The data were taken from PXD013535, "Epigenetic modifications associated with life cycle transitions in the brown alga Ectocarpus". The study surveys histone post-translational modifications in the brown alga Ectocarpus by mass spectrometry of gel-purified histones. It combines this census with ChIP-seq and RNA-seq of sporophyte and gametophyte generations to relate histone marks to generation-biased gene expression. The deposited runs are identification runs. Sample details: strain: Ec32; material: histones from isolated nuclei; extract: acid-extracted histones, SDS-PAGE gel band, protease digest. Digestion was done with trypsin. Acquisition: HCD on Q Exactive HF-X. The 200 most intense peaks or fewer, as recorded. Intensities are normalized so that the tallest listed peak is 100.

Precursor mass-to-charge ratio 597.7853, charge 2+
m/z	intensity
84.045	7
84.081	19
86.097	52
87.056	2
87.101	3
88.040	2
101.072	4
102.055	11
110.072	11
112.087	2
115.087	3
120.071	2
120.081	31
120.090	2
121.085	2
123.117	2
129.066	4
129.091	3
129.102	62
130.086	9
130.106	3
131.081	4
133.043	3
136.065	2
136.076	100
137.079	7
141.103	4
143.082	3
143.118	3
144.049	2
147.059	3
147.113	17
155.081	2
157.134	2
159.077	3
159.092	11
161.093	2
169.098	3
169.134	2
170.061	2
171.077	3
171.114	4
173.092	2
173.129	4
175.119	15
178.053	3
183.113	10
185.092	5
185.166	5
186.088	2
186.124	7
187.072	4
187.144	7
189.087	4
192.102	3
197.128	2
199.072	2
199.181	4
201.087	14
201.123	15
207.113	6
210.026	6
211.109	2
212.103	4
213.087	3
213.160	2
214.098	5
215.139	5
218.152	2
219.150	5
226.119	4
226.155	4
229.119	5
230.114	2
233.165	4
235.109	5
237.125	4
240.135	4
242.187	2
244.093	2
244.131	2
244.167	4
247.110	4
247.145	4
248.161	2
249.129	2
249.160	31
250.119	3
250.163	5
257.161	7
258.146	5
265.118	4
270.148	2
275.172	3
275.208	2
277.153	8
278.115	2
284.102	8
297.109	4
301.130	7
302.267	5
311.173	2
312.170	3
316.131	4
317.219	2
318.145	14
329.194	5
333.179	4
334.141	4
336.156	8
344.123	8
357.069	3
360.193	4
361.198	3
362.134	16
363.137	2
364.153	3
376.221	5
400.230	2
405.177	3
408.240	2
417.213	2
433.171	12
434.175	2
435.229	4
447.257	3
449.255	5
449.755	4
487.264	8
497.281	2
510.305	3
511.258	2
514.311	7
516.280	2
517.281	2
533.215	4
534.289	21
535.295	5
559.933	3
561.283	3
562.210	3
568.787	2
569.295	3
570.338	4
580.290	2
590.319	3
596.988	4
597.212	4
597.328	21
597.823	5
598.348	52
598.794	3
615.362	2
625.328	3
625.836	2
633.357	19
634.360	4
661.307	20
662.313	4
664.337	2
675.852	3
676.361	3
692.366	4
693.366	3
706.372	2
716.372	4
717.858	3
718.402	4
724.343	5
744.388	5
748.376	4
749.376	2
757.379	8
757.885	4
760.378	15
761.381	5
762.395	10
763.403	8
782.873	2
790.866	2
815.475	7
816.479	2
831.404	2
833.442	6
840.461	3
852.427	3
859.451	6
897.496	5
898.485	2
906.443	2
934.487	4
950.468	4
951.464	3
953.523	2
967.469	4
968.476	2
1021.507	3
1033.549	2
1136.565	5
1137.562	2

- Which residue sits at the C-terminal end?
  It is lysine (K).

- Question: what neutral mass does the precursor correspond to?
  Mass (neutral) 1193.556 Da, computed as (m/z − 1.00728) × 2.

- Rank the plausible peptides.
  1) (pyro)-QSYAEVSATQK - firm

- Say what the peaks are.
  {"136.076": "imm Y", "129.102": "y1-H2O", "534.289": "y5", "633.357": "y6", "84.081": "imm K-NH3", "147.113": "y1", "362.134": "b3", "433.171": "b4", "102.055": "imm E", "762.395": "y7", "130.086": "y1-NH3", "763.403": "y7 iso1", "344.123": "b3-H2O", "257.161": "y2-H2O", "137.079": "imm Y iso1", "84.045": "a1", "833.442": "y8", "376.221": "y3", "535.295": "y5 iso1", "744.388": "y7-H2O", "258.146": "y2-NH3", "101.072": "imm Q", "334.141": "a3", "634.360": "y6 iso1", "447.257": "y4", "171.077": "a2", "130.106": "y1-H2O iso1", "405.177": "a4", "275.172": "y2", "562.210": "b5", "364.153": "internal YAE", "516.280": "y5-H2O", "199.072": "b2", "434.175": "b4 iso1", "363.137": "b3 iso1"}

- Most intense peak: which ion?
  m/z 136.076 represents imm Y, namely the immonium ion of tyrosine.

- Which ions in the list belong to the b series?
  b2, b3, b4 and b5.

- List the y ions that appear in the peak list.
  y1, y2, y3, y4, y5, y6, y7 and y8.